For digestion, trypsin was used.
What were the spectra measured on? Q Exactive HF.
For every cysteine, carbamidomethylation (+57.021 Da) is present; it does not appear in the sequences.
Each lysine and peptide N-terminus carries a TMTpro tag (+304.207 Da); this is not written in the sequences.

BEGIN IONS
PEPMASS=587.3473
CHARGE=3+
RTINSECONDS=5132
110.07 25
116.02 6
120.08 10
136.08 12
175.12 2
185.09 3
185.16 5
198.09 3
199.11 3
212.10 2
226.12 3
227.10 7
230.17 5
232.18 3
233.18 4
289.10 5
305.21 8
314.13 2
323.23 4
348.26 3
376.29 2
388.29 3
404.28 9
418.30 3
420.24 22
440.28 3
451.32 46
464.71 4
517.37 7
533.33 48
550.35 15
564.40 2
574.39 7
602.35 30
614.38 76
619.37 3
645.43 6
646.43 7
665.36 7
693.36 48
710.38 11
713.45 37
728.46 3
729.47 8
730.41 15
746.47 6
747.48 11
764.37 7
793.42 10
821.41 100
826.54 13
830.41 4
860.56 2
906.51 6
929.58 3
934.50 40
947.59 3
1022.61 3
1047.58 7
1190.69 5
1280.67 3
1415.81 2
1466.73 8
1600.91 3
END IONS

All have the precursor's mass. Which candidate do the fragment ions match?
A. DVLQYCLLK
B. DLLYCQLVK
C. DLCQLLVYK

Choice C, DLCQLLVYK. Tally of matched b and y ions: 3 for A, 3 for B and 10 for C.

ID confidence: firm
Identified fragments:
136.08: Y immonium
289.10: int(CQ)
305.21: tag ion
420.24: b1
451.32: y1
533.33: b2
614.38: y2
665.36: a3
693.36: b3
713.45: y3
793.42: a4
821.41: b4
826.54: y4
906.51: a5
934.50: b5
1047.58: b6